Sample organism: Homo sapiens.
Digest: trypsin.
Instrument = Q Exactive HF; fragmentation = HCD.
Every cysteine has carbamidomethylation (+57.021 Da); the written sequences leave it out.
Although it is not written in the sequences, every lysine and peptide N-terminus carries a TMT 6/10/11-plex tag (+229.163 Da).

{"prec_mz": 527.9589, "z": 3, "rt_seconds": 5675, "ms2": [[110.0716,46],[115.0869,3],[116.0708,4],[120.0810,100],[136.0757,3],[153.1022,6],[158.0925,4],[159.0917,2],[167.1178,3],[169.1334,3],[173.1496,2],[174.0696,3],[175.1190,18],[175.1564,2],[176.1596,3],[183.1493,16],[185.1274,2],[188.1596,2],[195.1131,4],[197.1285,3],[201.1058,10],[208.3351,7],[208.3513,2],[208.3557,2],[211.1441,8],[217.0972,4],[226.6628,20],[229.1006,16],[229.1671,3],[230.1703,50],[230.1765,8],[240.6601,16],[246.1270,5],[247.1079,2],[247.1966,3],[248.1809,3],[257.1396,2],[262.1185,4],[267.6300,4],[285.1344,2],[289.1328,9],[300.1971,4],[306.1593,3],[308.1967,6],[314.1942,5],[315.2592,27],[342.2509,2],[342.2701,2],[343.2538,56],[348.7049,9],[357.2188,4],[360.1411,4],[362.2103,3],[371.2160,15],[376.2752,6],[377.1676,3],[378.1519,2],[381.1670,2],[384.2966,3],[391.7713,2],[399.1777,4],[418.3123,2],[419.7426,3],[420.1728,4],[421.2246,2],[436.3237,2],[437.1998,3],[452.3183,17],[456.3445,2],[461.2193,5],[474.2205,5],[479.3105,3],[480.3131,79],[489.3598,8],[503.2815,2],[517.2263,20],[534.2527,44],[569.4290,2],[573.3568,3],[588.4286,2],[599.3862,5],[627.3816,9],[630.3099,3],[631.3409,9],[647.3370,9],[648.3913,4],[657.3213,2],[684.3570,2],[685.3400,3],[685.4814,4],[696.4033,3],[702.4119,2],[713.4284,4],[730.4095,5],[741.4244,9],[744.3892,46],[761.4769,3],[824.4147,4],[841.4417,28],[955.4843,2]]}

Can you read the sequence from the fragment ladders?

Precursor m/z = 527.9589, charge = 3+, neutral mass = 1580.855 Da.

Reading the y ions from the C-terminus, with water plus a proton (19.018) as the start:
y1 175.1190: +156.1012 = R
y2 306.1593: +131.0403 = M
y3 437.1998: +131.0405 = M
y4 534.2527: +97.0529 = P
y5 647.3370: +113.0843 = L/I
y6 744.3892: +97.0522 = P
y7 841.4417: +97.0525 = P
y8 955.4843: +114.0426 = N
Step from the final y ion to the whole peptide (MH+): 626.38 = an unread stretch

Beginning at a proton (1.007), read the b ions from the N-terminus:
b1 343.2538: +342.2465 = L/I with the terminal +229.16
b2 480.3131: +137.0593 = H
b3 627.3816: +147.0685 = F
b4 741.4244: +114.0428 = N

The peptide that matches is IHFNPPLPMMR, with a calculated mass of 1580.852 Da. The mass differences alone cannot distinguish L from I.

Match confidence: 99%
Marked peaks:
ion	m/z
H immonium	110.07
F immonium	120.08
y1-NH3	158.09
int. PP-CO	167.12
y1	175.12
int. PL-CO	183.15
int. PP	195.11
int. PM-CO	201.11
int. PL	211.14
int. PM	229.10
tag ion	230.17
b2 2+	240.66
int. HF-CO	257.14
int. FN	262.12
y4 2+	267.63
int. HF	285.13
y2-NH3	289.13
y2	306.16
int. PPL	308.20
b3 2+	314.19
a1	315.26
b1	343.25
int. PMM	360.14
b4-H2O 2+	362.21
b4 2+	371.22
int. HFN	399.18
b5 2+	419.74
y3-NH3	420.17
y7 2+	421.22
y3	437.20
a2	452.32
b2	480.31
y4-NH3	517.23
y4	534.25
a3	599.39
b3	627.38
y5-NH3	630.31
y5	647.34
a4	713.43
b4	741.42
y6	744.39
y7-NH3	824.41
y7	841.44
y8	955.48